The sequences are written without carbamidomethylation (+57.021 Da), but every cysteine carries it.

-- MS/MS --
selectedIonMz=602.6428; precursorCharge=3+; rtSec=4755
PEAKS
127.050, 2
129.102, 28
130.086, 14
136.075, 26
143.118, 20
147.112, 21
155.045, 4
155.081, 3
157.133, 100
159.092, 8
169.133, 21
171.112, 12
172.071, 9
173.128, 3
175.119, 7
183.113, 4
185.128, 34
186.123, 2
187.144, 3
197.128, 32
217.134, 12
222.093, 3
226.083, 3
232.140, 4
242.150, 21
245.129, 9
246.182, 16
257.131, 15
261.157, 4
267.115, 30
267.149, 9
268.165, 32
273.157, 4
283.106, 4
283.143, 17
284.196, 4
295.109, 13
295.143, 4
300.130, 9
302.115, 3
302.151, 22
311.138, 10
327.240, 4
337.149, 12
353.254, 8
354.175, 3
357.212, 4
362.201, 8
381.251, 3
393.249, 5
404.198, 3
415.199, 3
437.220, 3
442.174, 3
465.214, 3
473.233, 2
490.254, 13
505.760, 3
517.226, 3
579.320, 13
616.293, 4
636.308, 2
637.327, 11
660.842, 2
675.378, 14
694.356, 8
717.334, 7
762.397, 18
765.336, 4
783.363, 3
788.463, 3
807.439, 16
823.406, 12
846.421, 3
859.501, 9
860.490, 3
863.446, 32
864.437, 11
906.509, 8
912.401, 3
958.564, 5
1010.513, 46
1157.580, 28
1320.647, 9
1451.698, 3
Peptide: ALGLMYFFTSGKDEVK
How sure: high, 99%
Modifications: none; Formula: C84H128N18O24S; Bonds covered: 11 of 15; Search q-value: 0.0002; Organism: Dreissena polymorpha
Interpreted peaks:
y1-H2O	129.102
y1-NH3	130.086
imm. Y	136.075
internal LG-CO	143.118
y1	147.112
a2	157.133
internal LG	171.112
b2	185.128
internal GK	186.123
b3	242.150
y2	246.182
internal MY-CO	267.115
internal FF-CO	267.149
internal SGK	273.157
internal YF-CO	283.143
internal LGL	284.196
internal MY	295.109
internal FF	295.143
internal GLM	302.151
internal YF	311.138
y3-H2O	357.212
internal GLMY	465.214
y4	490.254
y9++	505.760
y12-H2O++	717.334
y7	762.397
y8-NH3	846.421
y8	863.446
y9	1010.513
y10	1157.580
y11	1320.647
y12	1451.698
Probable co-eluting peptide: GNQVLDWFVK, 2+, precursor 603.32. Ions: b2 172.071, b3 300.130, y3 393.249, y5 694.356, y6 807.439, y7 906.509

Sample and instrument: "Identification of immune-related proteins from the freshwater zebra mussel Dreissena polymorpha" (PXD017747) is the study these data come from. The biological material was derived from Dreissena polymorpha. Proteolysis was carried out with trypsin. The peptides were measured on Q Exactive HF.